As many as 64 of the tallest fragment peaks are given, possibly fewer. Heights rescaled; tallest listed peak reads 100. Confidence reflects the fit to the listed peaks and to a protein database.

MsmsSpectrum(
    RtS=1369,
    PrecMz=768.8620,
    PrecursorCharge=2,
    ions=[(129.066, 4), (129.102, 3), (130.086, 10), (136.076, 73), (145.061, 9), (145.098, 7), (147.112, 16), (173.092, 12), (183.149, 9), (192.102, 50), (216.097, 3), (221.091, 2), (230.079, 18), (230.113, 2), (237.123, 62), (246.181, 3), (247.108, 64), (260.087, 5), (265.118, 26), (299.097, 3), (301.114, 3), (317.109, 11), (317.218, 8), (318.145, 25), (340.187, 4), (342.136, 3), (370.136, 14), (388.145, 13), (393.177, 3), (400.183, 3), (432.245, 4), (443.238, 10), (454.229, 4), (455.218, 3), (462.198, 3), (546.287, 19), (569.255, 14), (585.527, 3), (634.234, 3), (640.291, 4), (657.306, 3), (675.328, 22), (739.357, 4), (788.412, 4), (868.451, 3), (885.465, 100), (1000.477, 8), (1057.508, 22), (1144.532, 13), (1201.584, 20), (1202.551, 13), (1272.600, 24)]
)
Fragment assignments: y1 = 147.112 | y2 = 246.181 | y3 = 317.218 | y4 = 432.245 | y5 = 546.287 | y6 = 675.328 | y7 = 788.412 | y8 = 885.465 | y8^2 = 443.238 | y9 = 1000.477 | y10 = 1057.508 | y11 = 1144.532 | y12 = 1201.584 | y13 = 1272.600 | b2 = 265.118 | b4 = 393.177 | y1-H2O = 129.102 | y1-NH3 = 130.086 | y8-NH3 = 868.451 | b2-H2O = 247.108 | b3-H2O = 318.145 | b5-H2O = 462.198 | a2 = 237.123 | int AG = 129.066 | int GS = 145.061 | int TA-CO = 145.098 | int TA = 173.092 | int AGS = 216.097 | int TAG = 230.113 | int SGD = 260.087 | int NDA = 301.114 | int GSGD = 317.109 | int PLE = 340.187 | int NDAV = 400.183 | int PLEN = 454.229 | int PLEND = 569.255 | int PLENDA = 640.291 | imm. Y = 136.076
Candidates, best first:
1. YTAGSGDPLENDAVK [99%]
Modifications: none
Monoisotopic mass: 1535.7104 Da
Bonds covered: 13 of 14
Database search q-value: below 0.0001
Protein match: Phosphoglucosamine mutase (glmM, A0A2T9Q349)
Protein positions: 378-392
Taxon: Salmonella enterica
Residues whose order the peaks leave open: Y1-T2

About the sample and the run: The sample comes from Salmonella enterica subsp. enterica serovar Cerro. Streptavidin bead pull-down with biotinylated DNA probes, SDS-PAGE, in-gel trypsin digestion, Strata X desalting, nano-LC C18 (44 min gradient), Q Exactive HCD MS/MS, Mascot search. Recorded for this sample: strain: Cerro 87; material: cell lysate pull-down; medium: LB; treatment: PT-modified DNA probe B12 pull-down. enzyme=trypsin. The instrument was Q Exactive.